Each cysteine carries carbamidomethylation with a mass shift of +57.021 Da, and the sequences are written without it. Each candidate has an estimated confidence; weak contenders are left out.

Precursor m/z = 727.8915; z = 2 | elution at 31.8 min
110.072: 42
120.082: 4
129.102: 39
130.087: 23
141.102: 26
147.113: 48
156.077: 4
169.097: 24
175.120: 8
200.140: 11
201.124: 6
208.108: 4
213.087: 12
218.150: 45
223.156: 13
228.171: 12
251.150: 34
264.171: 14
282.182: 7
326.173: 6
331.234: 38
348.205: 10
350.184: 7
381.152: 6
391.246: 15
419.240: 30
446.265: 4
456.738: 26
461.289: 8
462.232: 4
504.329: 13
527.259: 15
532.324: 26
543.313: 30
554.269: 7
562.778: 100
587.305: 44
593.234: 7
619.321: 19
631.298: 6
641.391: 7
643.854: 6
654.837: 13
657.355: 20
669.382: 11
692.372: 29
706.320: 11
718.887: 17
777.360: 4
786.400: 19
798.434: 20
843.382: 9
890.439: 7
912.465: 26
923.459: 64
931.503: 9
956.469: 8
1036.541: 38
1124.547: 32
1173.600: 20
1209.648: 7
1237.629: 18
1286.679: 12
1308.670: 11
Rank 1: APLHLHENPDLAK, 0.99
PTMs: none
Theoretical neutral mass: 1453.7678 Da
Mass error: +0.5 ppm
Matched intensity: 88%
Cleavages seen: 12 of 12
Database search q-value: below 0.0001
Species: Homo sapiens
Order taken from the database: none
Marked peaks: 562.778 is b10++, 923.459 is y8, 147.113 is y1, 218.150 is y2, 587.305 is y10++, 110.072 is Imm-H, 129.102 is y1-H2O, 1036.541 is y9, 331.234 is y3, 251.150 is int. LH, 1124.547 is b10, 543.313 is y5, 419.240 is b4, 692.372 is y12++, 456.738 is b8++, 141.102 is a2, 912.465 is b8, 532.324 is b5, 169.097 is b2, 130.087 is y1-NH3, 657.355 is y6, 1173.600 is y10, 619.321 is b11++, 786.400 is y7, 1237.629 is b11, 718.887 is p-H2O++, 391.246 is a4, 264.171 is b3-H2O, 504.329 is a5, 654.837 is b12++, 223.156 is int. LH-CO, 213.087 is int. PD, 1286.679 is y11, 669.382 is b6, 1308.670 is b12, 200.140 is y2-H2O, 348.205 is int. PLH, 461.289 is int. PLHL, 641.391 is a6, 554.269 is b10-NH3++, 282.182 is b3, 381.152 is int. HEN, 201.124 is y2-NH3, 326.173 is int. PDL, 446.265 is y4, 462.232 is y8++

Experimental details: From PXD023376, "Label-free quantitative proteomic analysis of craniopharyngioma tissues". Species sampled: Homo sapiens. Label-free proteomic comparison of the two craniopharyngioma subtypes, adamantinomatous (ACP) and papillary (PCP), using frozen tumor tissue. Six ACP and six PCP tumors were each analysed by single-run LC-MS/MS to find subtype-associated protein changes. Sample details: material: tumor tissue; clinical group: papillary craniopharyngioma. Protease for the digest: trypsin. Spectra were acquired by HCD fragmentation; the instrument was Q Exactive Plus.